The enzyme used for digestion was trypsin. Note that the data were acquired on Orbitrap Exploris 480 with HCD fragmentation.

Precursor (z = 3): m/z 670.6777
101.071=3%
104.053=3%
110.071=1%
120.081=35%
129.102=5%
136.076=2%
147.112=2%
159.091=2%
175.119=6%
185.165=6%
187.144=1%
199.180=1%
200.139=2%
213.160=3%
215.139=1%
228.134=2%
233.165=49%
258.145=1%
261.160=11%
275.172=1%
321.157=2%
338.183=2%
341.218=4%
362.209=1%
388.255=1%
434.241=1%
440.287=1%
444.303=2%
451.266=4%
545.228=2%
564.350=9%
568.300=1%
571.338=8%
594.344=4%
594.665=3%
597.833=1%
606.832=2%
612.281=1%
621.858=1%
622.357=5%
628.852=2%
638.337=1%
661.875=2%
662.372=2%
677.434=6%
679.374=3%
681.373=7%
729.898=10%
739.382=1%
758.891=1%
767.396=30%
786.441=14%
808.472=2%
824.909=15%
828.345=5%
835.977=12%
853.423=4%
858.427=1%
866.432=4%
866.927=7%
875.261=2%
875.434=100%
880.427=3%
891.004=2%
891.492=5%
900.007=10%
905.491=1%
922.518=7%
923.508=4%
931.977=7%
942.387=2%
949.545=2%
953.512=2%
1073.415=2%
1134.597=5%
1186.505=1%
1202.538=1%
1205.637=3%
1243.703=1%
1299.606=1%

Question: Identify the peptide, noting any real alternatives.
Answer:
#1 FITDGDRAPDNMLLLYR - 0.99

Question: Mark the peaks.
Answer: y1+ 175.119, y2+ 338.183, y3+ 451.266, y4+ 564.350, y5+ 677.434, y6+ 808.472, y7+ 922.518, y9+ 1134.597, y10+ 1205.637, y11++ 681.373, y13++ 767.396, y14++ 824.909, y15++ 875.434, y16++ 931.977, b2+ 261.160, b3+ 362.209, b11+ 1202.538, y2-NH3+ 321.157, y3-NH3+ 434.241, y7-NH3+ 905.491, y15-H2O++ 866.432, y15-NH3++ 866.927, a2+ 233.165, internal IT-CO 187.144, internal IT 215.139, imm M 104.053, imm F 120.081, imm Y 136.076

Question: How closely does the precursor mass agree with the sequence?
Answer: Error in ppm: +3.6 (calculated m/z 670.6753).